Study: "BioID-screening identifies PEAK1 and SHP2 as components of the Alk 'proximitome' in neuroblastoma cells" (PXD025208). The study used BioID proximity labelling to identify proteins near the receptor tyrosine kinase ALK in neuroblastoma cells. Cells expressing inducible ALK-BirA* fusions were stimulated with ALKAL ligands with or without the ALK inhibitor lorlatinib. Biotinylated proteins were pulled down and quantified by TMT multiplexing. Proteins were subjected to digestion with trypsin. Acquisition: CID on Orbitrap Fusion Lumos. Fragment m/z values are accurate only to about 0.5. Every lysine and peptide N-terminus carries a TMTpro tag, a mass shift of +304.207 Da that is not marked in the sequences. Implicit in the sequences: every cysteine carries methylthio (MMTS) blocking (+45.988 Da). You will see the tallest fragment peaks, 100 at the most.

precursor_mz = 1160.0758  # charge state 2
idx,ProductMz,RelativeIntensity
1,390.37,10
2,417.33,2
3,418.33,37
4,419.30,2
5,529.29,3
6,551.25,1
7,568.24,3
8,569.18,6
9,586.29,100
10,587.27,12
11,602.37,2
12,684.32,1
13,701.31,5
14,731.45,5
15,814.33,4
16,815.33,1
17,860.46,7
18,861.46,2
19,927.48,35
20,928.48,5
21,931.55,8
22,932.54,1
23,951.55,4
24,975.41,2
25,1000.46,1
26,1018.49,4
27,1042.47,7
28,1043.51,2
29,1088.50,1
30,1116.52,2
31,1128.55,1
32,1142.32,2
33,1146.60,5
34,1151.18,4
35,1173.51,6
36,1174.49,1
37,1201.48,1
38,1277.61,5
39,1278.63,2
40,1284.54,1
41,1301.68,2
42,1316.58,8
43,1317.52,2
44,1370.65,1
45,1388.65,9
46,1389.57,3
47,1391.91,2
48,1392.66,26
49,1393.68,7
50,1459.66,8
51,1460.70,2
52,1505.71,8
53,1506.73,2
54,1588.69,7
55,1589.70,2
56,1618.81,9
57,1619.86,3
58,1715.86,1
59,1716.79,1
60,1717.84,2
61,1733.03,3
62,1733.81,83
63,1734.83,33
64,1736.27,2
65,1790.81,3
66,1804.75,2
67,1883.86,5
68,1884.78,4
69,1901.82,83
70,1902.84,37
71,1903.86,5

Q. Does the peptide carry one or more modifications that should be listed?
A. The answer is no.

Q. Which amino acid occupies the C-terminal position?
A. Arginine (R)

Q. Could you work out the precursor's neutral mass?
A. 2318.137 Da, from (m/z − 1.00728) × 2.

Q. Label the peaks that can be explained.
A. 390.37 -> a(1), 418.33 -> b(1), 419.30 -> b(1) iso1, 529.29 -> y(5), 568.24 -> y(6)-18, 569.18 -> y(6)-17, 586.29 -> y(6), 602.37 -> b(3), 684.32 -> y(7)-17, 701.31 -> y(7), 731.45 -> b(4), 814.33 -> y(8), 815.33 -> y(8) iso1, 860.46 -> b(5), 861.46 -> b(5) iso1, 927.48 -> y(9), 928.48 -> y(9) iso1, 931.55 -> b(6), 932.54 -> b(6) iso1, 951.55 -> y(18)(2+), 1018.49 -> b(7), 1042.47 -> y(10), 1043.51 -> y(10) iso1, 1128.55 -> b(8)-18, 1146.60 -> b(8), 1151.18 -> parent-18(2+), 1173.51 -> y(11), 1174.49 -> y(11) iso1, 1277.61 -> b(9), 1278.63 -> b(9) iso1, 1301.68 -> y(12), 1370.65 -> y(13)-18, 1388.65 -> y(13), 1389.57 -> y(13) iso1, 1392.66 -> b(10), 1393.68 -> b(10) iso1, 1459.66 -> y(14), 1460.70 -> y(14) iso1, 1505.71 -> b(11), 1506.73 -> b(11) iso1, 1588.69 -> y(15), 1589.70 -> y(15) iso1, 1618.81 -> b(12), 1619.86 -> b(12) iso1, 1715.86 -> b(13)-18, 1733.81 -> b(13), 1734.83 -> b(13) iso1, 1790.81 -> b(14), 1883.86 -> y(18)-18, 1901.82 -> y(18), 1902.84 -> y(18) iso1

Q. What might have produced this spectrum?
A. IPSEEASQMDLLDGPGAER - 99%

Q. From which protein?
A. ALK tyrosine kinase receptor (ALK, Q9UM73), residues 293 to 311.

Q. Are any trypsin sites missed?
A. None present.